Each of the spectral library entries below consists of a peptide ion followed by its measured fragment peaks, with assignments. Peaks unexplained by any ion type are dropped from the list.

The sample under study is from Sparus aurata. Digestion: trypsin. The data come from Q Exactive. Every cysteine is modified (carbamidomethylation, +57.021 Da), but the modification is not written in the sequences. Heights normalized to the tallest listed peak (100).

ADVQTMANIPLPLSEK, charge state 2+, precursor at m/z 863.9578
129.102 61 y1-H2O+
130.086 25 y1-NH3+
147.112 45 y1+
286.138 16 b3+
363.185 16 y3+
573.321 94 y5+
783.456 100 y7+
944.444 16 b9+
1010.580 15 y9+
1081.619 28 y10+
1313.705 20 y12+
Chance of being right: 0.98

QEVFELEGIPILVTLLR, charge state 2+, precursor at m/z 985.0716
230.113 5 a2+
240.097 12 b2-H2O+
258.108 24 b2+
277.117 16 FE internal
339.165 12 b3-H2O+
340.149 11 b3-NH3+
357.175 18 b3+
376.185 5 EVF internal
487.216 10 b4-NH3+
615.274 6 b5-H2O+
616.256 7 b5-NH3+
637.430 4 PILVTL internal
827.559 6 y7+
924.620 100 y8+
1037.704 9 y9+
1094.726 37 y10+
1223.770 37 y11+
1336.851 30 y12+
1465.901 13 y13+
1466.903 14 y13+ M+1
1612.957 25 y14+
1712.035 9 y15+
Chance of being right: 0.99